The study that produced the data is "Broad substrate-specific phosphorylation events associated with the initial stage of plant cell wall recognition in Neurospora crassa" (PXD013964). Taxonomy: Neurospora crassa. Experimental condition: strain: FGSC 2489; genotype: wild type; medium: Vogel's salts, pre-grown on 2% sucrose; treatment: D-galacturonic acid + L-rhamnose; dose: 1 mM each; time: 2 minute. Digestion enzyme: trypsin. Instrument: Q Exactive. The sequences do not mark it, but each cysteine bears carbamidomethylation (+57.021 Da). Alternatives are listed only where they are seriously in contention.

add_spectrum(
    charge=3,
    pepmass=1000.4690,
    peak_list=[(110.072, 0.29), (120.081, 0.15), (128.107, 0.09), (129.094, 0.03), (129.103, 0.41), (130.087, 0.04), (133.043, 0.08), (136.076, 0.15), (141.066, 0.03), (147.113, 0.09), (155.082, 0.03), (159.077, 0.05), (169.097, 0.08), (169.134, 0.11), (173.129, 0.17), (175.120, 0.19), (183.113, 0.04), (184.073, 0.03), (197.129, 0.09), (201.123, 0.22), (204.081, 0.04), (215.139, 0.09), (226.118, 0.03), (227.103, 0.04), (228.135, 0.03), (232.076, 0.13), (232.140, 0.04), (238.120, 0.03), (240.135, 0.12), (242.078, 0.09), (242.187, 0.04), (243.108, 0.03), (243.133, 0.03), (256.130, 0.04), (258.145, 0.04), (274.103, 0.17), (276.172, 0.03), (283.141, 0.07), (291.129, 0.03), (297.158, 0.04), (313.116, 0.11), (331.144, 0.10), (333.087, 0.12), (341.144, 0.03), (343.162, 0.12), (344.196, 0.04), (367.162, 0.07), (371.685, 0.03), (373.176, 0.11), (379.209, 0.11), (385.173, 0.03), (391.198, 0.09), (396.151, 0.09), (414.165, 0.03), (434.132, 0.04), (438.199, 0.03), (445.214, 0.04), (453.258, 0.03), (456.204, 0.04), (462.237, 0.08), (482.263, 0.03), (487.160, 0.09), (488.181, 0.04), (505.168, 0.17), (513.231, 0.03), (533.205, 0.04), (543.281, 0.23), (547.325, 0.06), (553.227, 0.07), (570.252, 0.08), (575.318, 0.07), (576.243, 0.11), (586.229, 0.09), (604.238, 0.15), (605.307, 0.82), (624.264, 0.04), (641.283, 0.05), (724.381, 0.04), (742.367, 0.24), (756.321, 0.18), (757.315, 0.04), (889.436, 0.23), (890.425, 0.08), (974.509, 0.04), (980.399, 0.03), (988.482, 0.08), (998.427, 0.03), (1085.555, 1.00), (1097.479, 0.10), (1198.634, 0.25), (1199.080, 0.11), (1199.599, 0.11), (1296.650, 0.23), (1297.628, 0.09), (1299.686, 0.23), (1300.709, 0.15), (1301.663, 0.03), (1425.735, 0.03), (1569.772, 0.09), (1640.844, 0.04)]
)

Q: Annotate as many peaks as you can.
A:
y9: 1085.555
y5: 605.307
imm. H: 110.072
y10: 1198.634
y6: 742.367
y11: 1299.686
y7: 889.436
y9²⁺: 543.281
b2: 201.123
y1: 175.120
a2: 173.129
internal TGD: 274.103
imm. F: 120.081
b6: 604.238
internal CA: 232.076
internal GDC: 333.087
b3-H2O: 240.135
y3: 379.209
b4: 373.176
a6: 576.243
internal PV-CO: 169.134
internal PV: 197.129
b6-H2O: 586.229
internal TL: 215.139
internal PGTEAN: 570.252
y8: 988.482
imm. C(cam): 133.043
internal AP: 169.097
internal TG: 159.077
y7²⁺: 445.214
internal PGT: 256.130
internal CA-CO: 204.081
internal PE: 227.103
b2-H2O: 183.113
y15: 1640.844
y2: 232.140
internal PVF: 344.196
b5: 533.205
b3: 258.145
internal TGDC: 434.132
y6²⁺: 371.685
internal PGT-H2O: 238.120
internal TG-H2O: 141.066
internal AGN: 243.108
internal PGTE: 385.173
internal PG: 155.082
internal APG: 226.118

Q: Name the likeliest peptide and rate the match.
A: VTGDCAPGTEANADAGNVTLPVFHPEFGR
Certainty: 0.99
Other contenders: none in contention

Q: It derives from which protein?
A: Glutamate--cysteine ligase (gcs-1, Q8X0X0), residues 86 to 114.

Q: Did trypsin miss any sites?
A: No missed sites.

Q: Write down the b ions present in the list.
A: b2, b3, b4, b5 and b6.